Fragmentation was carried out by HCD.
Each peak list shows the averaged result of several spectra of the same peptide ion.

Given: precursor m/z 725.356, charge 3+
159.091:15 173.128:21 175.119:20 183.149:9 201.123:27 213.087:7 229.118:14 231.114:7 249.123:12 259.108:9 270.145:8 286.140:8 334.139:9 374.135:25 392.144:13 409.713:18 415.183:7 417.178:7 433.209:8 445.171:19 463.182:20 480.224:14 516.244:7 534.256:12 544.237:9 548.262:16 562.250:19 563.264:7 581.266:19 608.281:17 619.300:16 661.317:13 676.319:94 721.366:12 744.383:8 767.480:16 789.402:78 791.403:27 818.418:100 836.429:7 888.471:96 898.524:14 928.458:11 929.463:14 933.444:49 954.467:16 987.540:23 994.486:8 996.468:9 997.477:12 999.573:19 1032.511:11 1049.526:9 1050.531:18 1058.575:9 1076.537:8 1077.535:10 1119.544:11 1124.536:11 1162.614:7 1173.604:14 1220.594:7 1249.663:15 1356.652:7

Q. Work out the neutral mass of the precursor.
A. Mass (neutral) 2173.046 Da, computed as (m/z − 1.00728) × 3.

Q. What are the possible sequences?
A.
1) GAVEHSPLYTSVDPLQSMSR (very high, 99%)

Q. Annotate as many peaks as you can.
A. y1 at 175.119, y7^2+ at 409.713, y4 at 480.224, b6 at 581.266, y5 at 608.281, y6 at 721.366, b8 at 791.403, y7 at 818.418, y8 at 933.444, b9 at 954.467, y9 at 1032.511, y10 at 1119.544, b11-H2O at 1124.536, y11 at 1220.594, b13 at 1356.652

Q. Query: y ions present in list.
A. y1, y4, y5, y6, y7, y8, y9, y10 and y11.

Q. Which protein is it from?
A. Metalloprotease TldD (tldD, P0AGG8), residues 112 to 131.

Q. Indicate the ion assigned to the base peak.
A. The ion observed at m/z 818.418 is y7. It represents the last 7 residues (PLQSMSR), charge 1+.